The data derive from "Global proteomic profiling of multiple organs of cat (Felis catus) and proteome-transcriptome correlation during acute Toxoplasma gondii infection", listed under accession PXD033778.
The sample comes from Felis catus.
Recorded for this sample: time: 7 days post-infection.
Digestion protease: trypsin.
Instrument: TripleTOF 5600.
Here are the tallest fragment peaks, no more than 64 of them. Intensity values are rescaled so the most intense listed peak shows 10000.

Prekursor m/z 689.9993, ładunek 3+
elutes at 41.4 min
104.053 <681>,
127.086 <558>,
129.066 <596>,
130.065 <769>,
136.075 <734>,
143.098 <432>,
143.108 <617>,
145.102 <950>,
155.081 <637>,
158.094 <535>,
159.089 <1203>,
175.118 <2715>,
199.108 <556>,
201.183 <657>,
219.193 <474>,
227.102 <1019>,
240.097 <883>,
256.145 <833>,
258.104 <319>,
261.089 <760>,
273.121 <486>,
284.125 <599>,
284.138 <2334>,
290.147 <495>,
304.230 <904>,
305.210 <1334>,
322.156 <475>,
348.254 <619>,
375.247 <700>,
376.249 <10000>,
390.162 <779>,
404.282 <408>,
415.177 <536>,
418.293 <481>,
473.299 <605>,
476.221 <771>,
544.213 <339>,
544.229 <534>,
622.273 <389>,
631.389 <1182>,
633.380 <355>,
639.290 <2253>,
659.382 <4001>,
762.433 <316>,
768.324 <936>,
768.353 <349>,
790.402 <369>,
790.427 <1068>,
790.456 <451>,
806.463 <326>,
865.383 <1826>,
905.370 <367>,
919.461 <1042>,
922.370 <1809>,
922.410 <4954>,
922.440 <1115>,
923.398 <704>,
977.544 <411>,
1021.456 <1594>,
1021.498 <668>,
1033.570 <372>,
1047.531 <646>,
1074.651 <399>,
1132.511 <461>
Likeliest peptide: [iTRAQ8plex]-APWMEQVGPEYWDR
Match confidence: 99%
Modified residues: an iTRAQ 8-plex tag on the N-terminus | Chemical formula: C88[13C]7H134N23[15N]O26S | Theoretical neutral mass: 2066.9827 Da | Precursor error: -3.2 ppm | Intensity explained: 72% | Bond coverage: 13 of 13 | Order not shown by the fragments: none
Labelled peaks:
- 104.05: M immonium
- 127.09: internal GP-CO
- 136.08: Y immonium
- 155.08: internal GP
- 158.09: y1-NH3
- 175.12: y1
- 199.11: internal PE-CO
- 227.10: internal PE
- 256.15: internal PW-CO
- 261.09: internal ME
- 273.12: y2-NH3
- 284.13: internal GPE
- 284.14: internal PW
- 290.15: y2
- 305.21: cleaved tag
- 348.25: a1
- 376.25: b1
- 390.16: internal PEY
- 415.18: internal PWM
- 473.30: b2
- 476.22: y3
- 622.27: y4-NH3
- 631.39: a3
- 639.29: y4
- 659.38: b3
- 768.32: y5
- 790.43: b4
- 865.38: y6
- 905.37: y7-NH3
- 919.46: b5
- 922.41: y7
- 1021.46: y8
- 1047.53: b6
- 1132.51: y9-NH3